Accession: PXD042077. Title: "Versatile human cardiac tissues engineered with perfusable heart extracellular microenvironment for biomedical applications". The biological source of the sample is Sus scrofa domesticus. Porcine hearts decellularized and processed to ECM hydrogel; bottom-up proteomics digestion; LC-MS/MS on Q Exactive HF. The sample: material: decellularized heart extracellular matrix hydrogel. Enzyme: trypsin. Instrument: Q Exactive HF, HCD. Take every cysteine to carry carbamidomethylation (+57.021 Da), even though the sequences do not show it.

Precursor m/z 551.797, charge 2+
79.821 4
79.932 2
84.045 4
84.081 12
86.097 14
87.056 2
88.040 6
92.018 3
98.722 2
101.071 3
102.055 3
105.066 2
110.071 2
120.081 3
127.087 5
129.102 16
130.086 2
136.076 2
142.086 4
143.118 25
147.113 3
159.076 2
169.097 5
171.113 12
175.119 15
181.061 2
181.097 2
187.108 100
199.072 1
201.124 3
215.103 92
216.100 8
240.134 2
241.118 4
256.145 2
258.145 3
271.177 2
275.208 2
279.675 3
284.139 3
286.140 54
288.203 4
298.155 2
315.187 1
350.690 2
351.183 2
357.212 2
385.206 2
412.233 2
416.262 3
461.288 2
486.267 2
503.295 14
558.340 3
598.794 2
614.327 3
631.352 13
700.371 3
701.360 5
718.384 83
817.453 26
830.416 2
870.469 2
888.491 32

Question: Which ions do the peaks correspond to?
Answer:
175.119 → y1
288.203 → y2
416.262 → y3
503.295 → y4
631.352 → y5
718.384 → y6
817.453 → y7
888.491 → y8
215.103 → b2
286.140 → b3
385.206 → b4
271.177 → y2-NH3
486.267 → y4-NH3
614.327 → y5-NH3
700.371 → y6-H2O
701.360 → y6-NH3
350.690 → y6-H2O++
351.183 → y6-NH3++
88.040 → a1
187.108 → a2
258.145 → a3
357.212 → a4
143.118 → internal-VA-CO
171.113 → internal-VA
216.100 → internal-SQ
84.045 → Q-NH3 immonium
86.097 → L/I immonium
101.071 → Q immonium

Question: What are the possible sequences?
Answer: {"DVAVSQSQLR": "99%"}

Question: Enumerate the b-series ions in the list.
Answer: b2, b3 and b4.

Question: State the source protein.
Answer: 5'-nucleotidase, cytosolic IA (A0A4X1VW19), residues 373 to 382 (shared; other genes: 7).

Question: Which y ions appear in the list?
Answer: y1, y2, y3, y4, y5, y6, y7 and y8.

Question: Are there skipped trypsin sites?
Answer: Count: 0.